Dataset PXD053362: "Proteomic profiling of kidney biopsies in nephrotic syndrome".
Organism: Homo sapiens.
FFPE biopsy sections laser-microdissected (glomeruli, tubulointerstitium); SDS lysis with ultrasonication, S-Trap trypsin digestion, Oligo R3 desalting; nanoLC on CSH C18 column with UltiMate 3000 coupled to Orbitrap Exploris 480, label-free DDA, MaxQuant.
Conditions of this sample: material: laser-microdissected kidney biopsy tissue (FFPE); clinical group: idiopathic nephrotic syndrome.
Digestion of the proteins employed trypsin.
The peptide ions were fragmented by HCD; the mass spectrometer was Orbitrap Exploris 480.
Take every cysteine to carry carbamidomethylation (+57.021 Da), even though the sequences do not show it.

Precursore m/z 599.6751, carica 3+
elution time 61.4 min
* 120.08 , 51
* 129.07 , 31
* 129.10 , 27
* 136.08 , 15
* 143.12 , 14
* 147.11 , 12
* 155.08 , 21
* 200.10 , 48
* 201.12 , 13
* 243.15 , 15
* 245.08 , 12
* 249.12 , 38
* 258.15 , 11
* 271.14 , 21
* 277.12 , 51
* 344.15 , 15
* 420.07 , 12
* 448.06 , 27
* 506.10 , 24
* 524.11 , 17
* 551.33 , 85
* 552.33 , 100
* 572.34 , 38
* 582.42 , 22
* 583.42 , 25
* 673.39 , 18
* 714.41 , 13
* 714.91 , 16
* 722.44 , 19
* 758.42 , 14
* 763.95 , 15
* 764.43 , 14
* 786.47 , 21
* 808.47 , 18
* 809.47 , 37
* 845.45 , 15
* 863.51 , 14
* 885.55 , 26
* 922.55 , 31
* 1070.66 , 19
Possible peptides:
1. AGAAVDELGKVLTPTQVK - 99%
Modifications: none
Elemental formula: C79H137N21O26
Bond coverage: 10 of 17
From protein: Phosphatidylethanolamine-binding protein 1 (PEBP1, P30086)
Observed mass: 1796.003 Da
Cleavage: one end was not made by the enzyme
Fragment ions:
* 120.08 , 51 <n/a>
* 129.07 , 31 <b2>
* 129.10 , 27 <y1-H2O>
* 136.08 , 15 <n/a>
* 143.12 , 14 <n/a>
* 147.11 , 12 <y1>
* 155.08 , 21 <n/a>
* 200.10 , 48 <b3>
* 201.12 , 13 <n/a>
* 243.15 , 15 <a4>
* 245.08 , 12 <n/a>
* 249.12 , 38 <n/a>
* 258.15 , 11 <n/a>
* 271.14 , 21 <b4>
* 277.12 , 51 <n/a>
* 344.15 , 15 <VDE internal>
* 420.07 , 12 <n/a>
* 448.06 , 27 <n/a>
* 506.10 , 24 <n/a>
* 524.11 , 17 <n/a>
* 551.33 , 85 <n/a>
* 552.33 , 100 <n/a>
* 572.34 , 38 <y5>
* 582.42 , 22 <n/a>
* 583.42 , 25 <n/a>
* 673.39 , 18 <y6>
* 714.41 , 13 <y13++>
* 714.91 , 16 <y13++ M+1>
* 722.44 , 19 <n/a>
* 758.42 , 14 <n/a>
* 763.95 , 15 <y14++>
* 764.43 , 14 <n/a>
* 786.47 , 21 <y7>
* 808.47 , 18 <n/a>
* 809.47 , 37 <n/a>
* 845.45 , 15 <n/a>
* 863.51 , 14 <n/a>
* 885.55 , 26 <y8>
* 922.55 , 31 <n/a>
* 1070.66 , 19 <y10>